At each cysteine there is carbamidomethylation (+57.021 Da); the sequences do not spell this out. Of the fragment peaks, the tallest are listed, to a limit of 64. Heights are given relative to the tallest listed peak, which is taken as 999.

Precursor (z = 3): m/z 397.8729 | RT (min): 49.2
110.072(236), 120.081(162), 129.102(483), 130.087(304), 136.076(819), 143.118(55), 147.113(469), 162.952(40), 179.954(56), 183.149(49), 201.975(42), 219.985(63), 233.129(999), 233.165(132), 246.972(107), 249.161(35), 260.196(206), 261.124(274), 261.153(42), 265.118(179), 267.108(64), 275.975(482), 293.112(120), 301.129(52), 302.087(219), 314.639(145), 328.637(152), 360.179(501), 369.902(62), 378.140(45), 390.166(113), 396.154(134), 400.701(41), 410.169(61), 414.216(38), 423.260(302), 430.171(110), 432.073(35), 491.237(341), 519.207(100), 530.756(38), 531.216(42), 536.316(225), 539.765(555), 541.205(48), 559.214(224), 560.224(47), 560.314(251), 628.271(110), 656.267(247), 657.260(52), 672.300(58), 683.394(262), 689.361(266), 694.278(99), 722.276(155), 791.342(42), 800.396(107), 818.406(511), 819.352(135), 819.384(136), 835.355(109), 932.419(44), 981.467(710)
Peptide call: IPYEEHYLK, 0.99
Mods: none | Calculated monoisotopic mass: 1190.5972 Da | Matched intensity: 72% | Precursor neutral mass: 1190.597 Da | Order not shown by the fragments: none
Peaks accounted for:
110.072(236) imm. H, 120.081(162) none, 129.102(483) y1-H2O, 130.087(304) y1-NH3, 136.076(819) imm. Y, 143.118(55) none, 147.113(469) y1, 162.952(40) none, 179.954(56) none, 183.149(49) a2, 201.975(42) none, 219.985(63) none, 233.129(999) int. PY-CO, 233.165(132) none, 246.972(107) none, 249.161(35) none, 260.196(206) y2, 261.124(274) int. PY, 261.153(42) none, 265.118(179) int. YE-CO, 267.108(64) int. EH, 275.975(482) none, 293.112(120) int. YE, 301.129(52) int. HY, 302.087(219) none, 314.639(145) none, 328.637(152) none, 360.179(501) y8^3+, 369.902(62) none, 378.140(45) int. EEH-H2O, 390.166(113) int. PYE, 396.154(134) int. EEH, 400.701(41) y6-H2O^2+, 410.169(61) none, 414.216(38) int. HYL, 423.260(302) y3, 430.171(110) int. EHY, 432.073(35) none, 491.237(341) y7^2+, 519.207(100) int. PYEE, 530.756(38) y8-H2O^2+, 531.216(42) none, 536.316(225) none, 539.765(555) y8^2+, 541.205(48) none, 559.214(224) int. YEEH, 560.224(47) none, 560.314(251) y4, 628.271(110) none, 656.267(247) int. PYEEH, 657.260(52) none, 672.300(58) none, 683.394(262) none, 689.361(266) y5, 694.278(99) none, 722.276(155) none, 791.342(42) none, 800.396(107) y6-H2O, 818.406(511) y6, 819.352(135) none, 819.384(136) none, 835.355(109) none, 932.419(44) b7, 981.467(710) y7

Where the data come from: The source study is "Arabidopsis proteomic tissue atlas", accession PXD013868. The sample was sourced from Arabidopsis thaliana. Experimental condition: strain: Columbia-0; genotype: wild type. Protein digestion was performed with trypsin. How were the spectra acquired? On Q Exactive HF, using HCD.